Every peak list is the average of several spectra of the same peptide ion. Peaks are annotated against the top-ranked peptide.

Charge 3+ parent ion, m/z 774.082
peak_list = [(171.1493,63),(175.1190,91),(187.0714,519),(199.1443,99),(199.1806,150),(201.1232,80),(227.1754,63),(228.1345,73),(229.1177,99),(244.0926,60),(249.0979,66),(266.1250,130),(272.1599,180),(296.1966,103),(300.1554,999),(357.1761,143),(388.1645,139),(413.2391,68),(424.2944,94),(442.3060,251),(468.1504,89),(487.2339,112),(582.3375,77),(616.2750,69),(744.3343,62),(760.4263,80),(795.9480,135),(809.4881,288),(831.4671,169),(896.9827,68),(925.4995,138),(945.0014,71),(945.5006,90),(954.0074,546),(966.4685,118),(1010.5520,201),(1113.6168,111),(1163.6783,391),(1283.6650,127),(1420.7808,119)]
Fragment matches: b2 = 187.0714, b3 = 300.1554, b4 = 413.2391, y1-NH3 = 201.1232, y18-H2O(2+) = 945.5006, a3 = 272.1599, internal LGG = 228.1345, internal VEQ = 357.1761
Putative peptide: GEILGGMAAVEQPEKPAAQPKK[Propionamide] 60%

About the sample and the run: The sample comes from Escherichia coli. The peptide ions were fragmented by HCD.